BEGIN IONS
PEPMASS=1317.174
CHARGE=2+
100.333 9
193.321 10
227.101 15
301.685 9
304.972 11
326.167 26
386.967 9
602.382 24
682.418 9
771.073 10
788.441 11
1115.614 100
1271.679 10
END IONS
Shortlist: {"LDVSTPEVYTEQGVPVMADGTAIIK": 0.60, "anything else": 0.40}
Neutral mass: 2632.333 Da
Fragment ions: {"602.382": "y6", "788.441": "y8", "1115.614": "y11", "1271.679": "y13", "227.101": "int PE"}

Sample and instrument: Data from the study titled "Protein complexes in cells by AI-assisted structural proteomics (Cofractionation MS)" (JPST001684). Sampled organism(s): Bacillus subtilis subsp. subtilis str. 168. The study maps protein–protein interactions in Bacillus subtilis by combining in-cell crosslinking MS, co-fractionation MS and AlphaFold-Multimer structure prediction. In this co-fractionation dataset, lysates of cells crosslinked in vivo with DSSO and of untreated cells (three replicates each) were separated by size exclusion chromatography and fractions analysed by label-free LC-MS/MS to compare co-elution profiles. The sample: strain: 168. Digestion of the proteins employed trypsin. Measured on Q Exactive.